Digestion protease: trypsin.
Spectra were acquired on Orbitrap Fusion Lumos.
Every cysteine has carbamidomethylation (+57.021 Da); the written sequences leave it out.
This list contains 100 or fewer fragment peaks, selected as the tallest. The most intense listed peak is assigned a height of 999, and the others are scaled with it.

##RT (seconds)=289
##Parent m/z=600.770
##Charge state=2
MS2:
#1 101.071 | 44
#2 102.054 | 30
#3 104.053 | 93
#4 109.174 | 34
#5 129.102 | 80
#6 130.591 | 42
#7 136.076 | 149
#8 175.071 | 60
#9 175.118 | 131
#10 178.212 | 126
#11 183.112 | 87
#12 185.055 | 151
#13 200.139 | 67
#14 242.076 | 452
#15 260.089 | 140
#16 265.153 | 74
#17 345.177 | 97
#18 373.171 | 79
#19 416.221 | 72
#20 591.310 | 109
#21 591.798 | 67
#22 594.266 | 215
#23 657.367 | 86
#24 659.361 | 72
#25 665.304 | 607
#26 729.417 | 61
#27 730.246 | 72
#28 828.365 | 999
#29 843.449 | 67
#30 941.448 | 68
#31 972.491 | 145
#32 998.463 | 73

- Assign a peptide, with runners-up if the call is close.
  DSGLYACTASR, probability 0.99

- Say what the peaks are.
  imm. Y 136.076, a2 175.071, y1 175.118, b2-18 185.055, b3-18 242.076, b3 260.089, a4 345.177, b4 373.171, y4-18 416.221, y5 594.266, y6 665.304, y7 828.365, y8 941.448, y9 998.463